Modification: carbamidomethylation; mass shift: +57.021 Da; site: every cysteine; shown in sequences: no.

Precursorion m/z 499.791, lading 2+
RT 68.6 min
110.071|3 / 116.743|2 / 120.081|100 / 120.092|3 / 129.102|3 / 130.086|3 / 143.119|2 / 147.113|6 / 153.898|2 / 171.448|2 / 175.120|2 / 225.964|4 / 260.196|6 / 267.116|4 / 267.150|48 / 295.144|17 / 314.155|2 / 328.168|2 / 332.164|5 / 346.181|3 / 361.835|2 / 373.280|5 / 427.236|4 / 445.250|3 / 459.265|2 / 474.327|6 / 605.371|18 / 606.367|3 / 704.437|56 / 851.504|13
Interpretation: FFVMTLLK, 0.99
Elemental formula: C50H79N9O10S
Calculated mass: 997.5671 Da
Matched intensity: 90%
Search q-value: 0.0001
Observed mass: 997.567 Da
Residues the ladder does not order: none
Peak identities: 147.113 = y1 | 260.196 = y2 | 373.280 = y3 | 474.327 = y4 | 605.371 = y5 | 704.437 = y6 | 851.504 = y7 | 295.144 = b2 | 129.102 = y1-H2O | 130.086 = y1-NH3 | 267.150 = a2 | 314.155 = int(VMT-H2O) | 328.168 = int(MTL-H2O) | 332.164 = int(VMT) | 346.181 = int(MTL) | 445.250 = int(VMTL) | 459.265 = int(MTLL) | 120.081 = F immonium

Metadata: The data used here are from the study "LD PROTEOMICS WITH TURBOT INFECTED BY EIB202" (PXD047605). The sample material stems from Scophthalmus maximus. The sample: material: liver lipid droplets; time: 48 hours post-injection; treatment: PBS injection (control). The sample was digested using trypsin. The instrument was Q Exactive HF, and the fragmentation method was HCD.